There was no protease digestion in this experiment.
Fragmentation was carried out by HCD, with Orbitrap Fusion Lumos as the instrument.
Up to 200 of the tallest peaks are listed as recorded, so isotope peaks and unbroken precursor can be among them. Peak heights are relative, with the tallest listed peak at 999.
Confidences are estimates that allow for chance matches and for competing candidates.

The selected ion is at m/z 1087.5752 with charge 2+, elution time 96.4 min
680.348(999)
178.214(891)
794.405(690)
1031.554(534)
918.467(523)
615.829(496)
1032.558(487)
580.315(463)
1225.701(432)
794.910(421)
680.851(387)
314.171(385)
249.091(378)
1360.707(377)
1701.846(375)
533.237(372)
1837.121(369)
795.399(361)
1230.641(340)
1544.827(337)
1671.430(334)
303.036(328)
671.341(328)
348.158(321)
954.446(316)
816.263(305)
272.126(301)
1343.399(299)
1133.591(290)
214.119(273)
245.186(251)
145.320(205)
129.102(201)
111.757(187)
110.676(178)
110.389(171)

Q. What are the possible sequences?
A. TM(ox)VGQGKTVIQAEIDAAAELI
Certainty: 99%

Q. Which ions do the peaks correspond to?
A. 214.119 is internal AAA | 245.186 is y2 | 249.091 is b2 | 272.126 is internal AAE | 314.171 is internal AEI | 348.158 is b3 | 533.237 is b5 | 580.315 is b11²⁺ | 615.829 is b12²⁺ | 671.341 is b13-H2O²⁺ | 680.348 is b13²⁺ | 680.851 is b13²⁺+i | 794.405 is b15²⁺ | 794.910 is b15²⁺+i | 918.467 is b9 | 1031.554 is b10 | 1032.558 is b10+i | 1230.641 is b12

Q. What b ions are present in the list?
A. b2, b3, b5, b9, b10, b11, b12, b13 and b15.

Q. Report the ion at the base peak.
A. The peak at m/z 680.348 belongs to b13²⁺, i.e. the first 13 residues (TMVGQGKTVIQAE), charge 2+.

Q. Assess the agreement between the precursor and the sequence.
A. The calculated m/z is 1087.5723, so the error is +2.7 ppm.

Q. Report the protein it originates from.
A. Delta-1-pyrroline-5-carboxylate dehydrogenase, mitochondrial (ALDH4A1, P30038), residues 147 to 167.